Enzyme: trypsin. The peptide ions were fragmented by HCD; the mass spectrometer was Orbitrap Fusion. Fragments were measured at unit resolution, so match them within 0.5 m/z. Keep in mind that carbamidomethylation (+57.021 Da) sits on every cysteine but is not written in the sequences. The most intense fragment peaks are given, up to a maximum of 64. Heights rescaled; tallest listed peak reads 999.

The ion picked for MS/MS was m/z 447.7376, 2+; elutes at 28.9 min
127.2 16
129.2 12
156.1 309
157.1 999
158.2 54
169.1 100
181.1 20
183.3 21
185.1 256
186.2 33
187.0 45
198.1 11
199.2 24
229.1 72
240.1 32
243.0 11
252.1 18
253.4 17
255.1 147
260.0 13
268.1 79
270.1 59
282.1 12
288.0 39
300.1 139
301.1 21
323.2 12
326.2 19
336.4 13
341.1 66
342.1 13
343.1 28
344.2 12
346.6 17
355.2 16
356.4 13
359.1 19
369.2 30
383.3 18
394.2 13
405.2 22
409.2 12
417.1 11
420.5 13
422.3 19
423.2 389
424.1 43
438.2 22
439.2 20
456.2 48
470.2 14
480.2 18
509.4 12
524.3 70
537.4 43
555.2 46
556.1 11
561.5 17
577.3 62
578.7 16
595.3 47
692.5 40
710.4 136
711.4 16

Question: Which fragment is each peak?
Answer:
* 156.1 = y1
* 157.1 = a2
* 185.1 = b2
* 255.1 = y2
* 300.1 = b3
* 405.2 = y4-H2O
* 423.2 = y4
* 424.1 = y4 isotope
* 524.3 = y5
* 577.3 = y6-H2O
* 595.3 = y6
* 710.4 = y7
* 711.4 = y7 isotope

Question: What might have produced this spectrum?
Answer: ALDATPAVH (prob. 0.99)

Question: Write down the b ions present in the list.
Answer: b2 and b3.

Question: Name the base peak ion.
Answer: For m/z 157.1, the assignment is a2: the first 2 residues (AL), charge 1+, minus CO.